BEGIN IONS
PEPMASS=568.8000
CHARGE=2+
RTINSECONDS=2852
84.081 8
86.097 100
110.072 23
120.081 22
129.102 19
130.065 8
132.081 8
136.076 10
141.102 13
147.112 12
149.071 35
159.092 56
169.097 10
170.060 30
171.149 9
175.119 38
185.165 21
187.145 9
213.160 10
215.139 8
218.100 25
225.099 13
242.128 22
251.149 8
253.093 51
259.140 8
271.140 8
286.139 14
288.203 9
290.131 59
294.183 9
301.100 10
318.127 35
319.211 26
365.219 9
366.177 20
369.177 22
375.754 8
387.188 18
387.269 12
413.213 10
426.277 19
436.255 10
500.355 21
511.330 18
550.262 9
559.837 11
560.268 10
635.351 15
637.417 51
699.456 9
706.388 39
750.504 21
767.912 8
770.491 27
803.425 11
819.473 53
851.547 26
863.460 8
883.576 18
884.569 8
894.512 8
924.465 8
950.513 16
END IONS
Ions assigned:
84.081 immonium K-NH3
86.097 immonium L/I
120.081 immonium F
129.102 y1-H2O
147.112 y1
159.092 immonium W
271.140 internal-AAQ
290.131 a2
294.183 y2
318.127 b2
365.219 y3
436.255 y4
635.351 y6
706.388 y7
819.473 y8
950.513 y9
Best match: WMIAAQAAFK
Chance of being right: 0.99
Modified residues: none | Monoisotopic mass: 1135.5848 Da | Mass error: +0.5 ppm | Species: Psylliodes chrysocephalus | Order taken from the database: A5-Q6
Further peaks fit a co-eluting peptide: DGLTIHLVIR, charge 2, m/z 568.84; its peaks: y1 175.119, b3 286.139, y2 288.203, b4 387.188, y3 387.269, y4 500.355, y5 637.417, y7 851.547

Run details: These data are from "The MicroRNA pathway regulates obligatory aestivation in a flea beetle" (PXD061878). Species: Psylliodes chrysocephalus. Experimental condition: material: whole body, adult females (pool of 4). Enzymatic digestion was performed using trypsin. Peptides were fragmented with HCD and the spectra were recorded on Q Exactive.